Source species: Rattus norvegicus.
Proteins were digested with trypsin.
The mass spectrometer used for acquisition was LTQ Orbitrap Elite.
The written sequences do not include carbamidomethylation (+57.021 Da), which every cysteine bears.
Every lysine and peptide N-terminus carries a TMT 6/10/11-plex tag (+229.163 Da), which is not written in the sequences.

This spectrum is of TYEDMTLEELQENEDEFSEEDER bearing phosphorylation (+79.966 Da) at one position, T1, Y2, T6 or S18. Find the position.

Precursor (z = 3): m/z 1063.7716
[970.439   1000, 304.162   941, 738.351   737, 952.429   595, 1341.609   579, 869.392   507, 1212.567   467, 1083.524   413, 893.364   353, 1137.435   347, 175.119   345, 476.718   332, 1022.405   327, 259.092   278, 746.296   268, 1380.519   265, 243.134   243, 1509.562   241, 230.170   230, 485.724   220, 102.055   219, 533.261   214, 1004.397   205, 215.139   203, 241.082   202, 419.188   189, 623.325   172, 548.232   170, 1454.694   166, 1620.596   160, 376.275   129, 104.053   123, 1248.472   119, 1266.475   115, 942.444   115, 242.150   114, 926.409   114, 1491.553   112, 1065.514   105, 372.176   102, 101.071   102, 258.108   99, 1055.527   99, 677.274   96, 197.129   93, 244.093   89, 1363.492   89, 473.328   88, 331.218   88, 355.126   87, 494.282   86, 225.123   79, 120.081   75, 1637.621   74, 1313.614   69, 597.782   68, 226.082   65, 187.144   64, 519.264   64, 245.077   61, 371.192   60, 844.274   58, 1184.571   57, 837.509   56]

What is seen for b6 at 970.439, b8 at 1212.567 and b9 at 1341.609 fits S18 and does not fit T6. The evidence from b4 at 738.351, b6 at 970.439 and b9 at 1341.609 fits S18 and not Y2. For b4 at 738.351, b6 at 970.439 and b9 at 1341.609, S18 gives a match and placement on T1 gives none. The modification is on S18: TYEDMTLEELQENEDEFS[+79.9663]EEDER.

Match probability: 99%
Peak assignments: 175.12 [y1], 304.16 [y2], 419.19 [y3], 548.23 [y4], 677.27 [y5], 844.27 [y6], 331.22 [b1], 494.28 [b2], 623.33 [b3], 738.35 [b4], 869.39 [b5], 970.44 [b6], 1083.52 [b7], 1212.57 [b8], 1341.61 [b9], 1454.69 [b10], 746.30 [y6-H3PO4], 893.36 [y7-H3PO4], 1022.41 [y8-H3PO4], 1137.44 [y9-H3PO4], 1266.48 [y10-H3PO4], 1380.52 [y11-H3PO4], 1509.56 [y12-H3PO4], 1637.62 [y13-H3PO4], 952.43 [b6-H2O], 1065.51 [b7-H2O], 942.44 [a6], 1055.53 [a7], 1184.57 [a8], 1313.61 [a9], 187.14 [TL-CO internal], 197.13 [TL-H2O internal], 215.14 [TL internal], 225.12 [LE-H2O internal], 226.08 [EN-H2O internal], 241.08 [EE-H2O internal], 242.15 [LQ internal], 243.13 [LE internal], 244.09 [EN internal], 245.08 [ED internal], 258.11 [QE internal], 259.09 [EE internal], 371.19 [ELQ internal], 372.18 [LEE internal], 101.07 [imm(Q)], 102.06 [imm(E)], 104.05 [imm(M)], 120.08 [imm(F)], 230.17 [cleaved tag]